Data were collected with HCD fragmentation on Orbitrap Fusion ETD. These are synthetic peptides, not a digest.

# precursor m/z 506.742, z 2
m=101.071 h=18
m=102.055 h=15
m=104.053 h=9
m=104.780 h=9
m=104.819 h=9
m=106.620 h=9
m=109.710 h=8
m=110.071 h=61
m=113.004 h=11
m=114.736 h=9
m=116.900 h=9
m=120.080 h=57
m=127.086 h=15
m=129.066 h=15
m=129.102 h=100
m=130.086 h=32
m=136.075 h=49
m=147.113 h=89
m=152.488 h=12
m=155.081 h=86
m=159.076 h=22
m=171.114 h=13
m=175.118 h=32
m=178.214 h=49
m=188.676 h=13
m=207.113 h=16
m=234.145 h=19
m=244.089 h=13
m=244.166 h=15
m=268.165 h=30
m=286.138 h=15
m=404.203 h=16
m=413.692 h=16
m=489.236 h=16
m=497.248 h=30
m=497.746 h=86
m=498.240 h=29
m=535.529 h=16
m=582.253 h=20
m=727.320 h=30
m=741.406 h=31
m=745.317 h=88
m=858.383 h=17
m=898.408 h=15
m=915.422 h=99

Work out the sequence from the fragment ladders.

Given a precursor m/z of 506.742 and a charge of 2+, the neutral mass equals 1011.469 Da.

y series, read from the C-terminus, beginning at water plus a proton (19.018):
y1 147.113: +128.095 = K
y2 234.145: +87.032 = S
y ion 582.253: +348.108 = a gap, not read here
y ion 745.317: +163.064 = Y
y ion 915.422: +170.105 = maybe A + V, or G + L/I; order not shown
Subtracting the last y ion from MH+: 97.05 = P

b ladder as read from the N-terminus, with a proton (1.007) as the base:
b2 155.081: +154.074 = maybe G + P; order not shown
b3 268.165: +113.084 = L/I

From b 155.081, y 915.422 and the neutral mass: 57.02 = G

Sequence with mass gaps: PGLY[348.108]SK. Mass does not tell L from I, so L stands for either.

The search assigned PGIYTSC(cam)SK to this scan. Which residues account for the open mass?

Gap 348.108 -> TSC(cam) (348.110)
The peptide's calculated mass is 1011.470 Da.

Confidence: 0.99
Interpreted peaks:
- a2, 127.09
- y1-18, 129.10
- y1-17, 130.09
- immonium Y, 136.08
- y1, 147.11
- b2, 155.08
- internal GI, 171.11
- y2, 234.15
- b3, 268.17
- y5, 582.25
- y6, 745.32
- y8, 915.42